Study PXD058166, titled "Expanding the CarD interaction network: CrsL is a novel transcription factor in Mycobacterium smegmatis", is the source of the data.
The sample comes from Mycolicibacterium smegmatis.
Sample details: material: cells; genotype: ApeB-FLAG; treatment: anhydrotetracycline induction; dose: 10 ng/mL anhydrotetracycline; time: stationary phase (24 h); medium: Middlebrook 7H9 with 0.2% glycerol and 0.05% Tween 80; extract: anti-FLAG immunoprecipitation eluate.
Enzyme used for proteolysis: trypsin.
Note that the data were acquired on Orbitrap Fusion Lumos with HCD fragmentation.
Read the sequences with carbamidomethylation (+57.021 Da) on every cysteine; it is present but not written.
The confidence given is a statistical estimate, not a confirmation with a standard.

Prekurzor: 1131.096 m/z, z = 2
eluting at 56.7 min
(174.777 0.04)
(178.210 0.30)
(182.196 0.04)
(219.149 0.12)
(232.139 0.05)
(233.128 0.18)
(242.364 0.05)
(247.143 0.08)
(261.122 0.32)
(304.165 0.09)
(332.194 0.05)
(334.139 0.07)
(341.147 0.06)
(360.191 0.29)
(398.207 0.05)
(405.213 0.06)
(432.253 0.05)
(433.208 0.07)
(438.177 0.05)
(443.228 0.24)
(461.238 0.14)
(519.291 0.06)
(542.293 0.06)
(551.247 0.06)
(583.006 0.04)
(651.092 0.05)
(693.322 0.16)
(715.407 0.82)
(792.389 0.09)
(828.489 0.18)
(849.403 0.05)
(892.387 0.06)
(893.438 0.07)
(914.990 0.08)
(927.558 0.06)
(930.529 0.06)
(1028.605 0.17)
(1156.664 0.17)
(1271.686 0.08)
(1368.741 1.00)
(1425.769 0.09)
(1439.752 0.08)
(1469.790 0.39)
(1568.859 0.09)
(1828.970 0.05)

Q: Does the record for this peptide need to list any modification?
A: No reportable modification.

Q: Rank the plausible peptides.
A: VFGEPYVTPDGATVIPVSTVGR (prob. 99%)

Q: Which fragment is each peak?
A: {"y2": 232.139, "y4": 432.253, "y5": 519.291, "y7": 715.407, "y8": 828.489, "y9": 927.558, "y10": 1028.605, "y12": 1156.664, "y13": 1271.686, "y14": 1368.741, "y15": 1469.790, "y16": 1568.859, "y18": 1828.970, "y18 2+": 914.990, "b2": 247.143, "b3": 304.165, "b4": 433.208, "b6": 693.322, "b7": 792.389, "b8": 893.438, "a2": 219.149, "a4": 405.213, "int PY-CO": 233.128, "int PY": 261.122, "int FGE": 334.139, "int PYV": 360.191, "int PYVT": 461.238}

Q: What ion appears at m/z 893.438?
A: The ion observed at m/z 893.438 is b8. It represents the first 8 residues (VFGEPYVT), charge 1+.

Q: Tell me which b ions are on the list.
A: b2, b3, b4, b6, b7 and b8.

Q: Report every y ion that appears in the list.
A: y2, y4, y5, y7, y8, y9, y10, y12, y13, y14, y15, y16 and y18.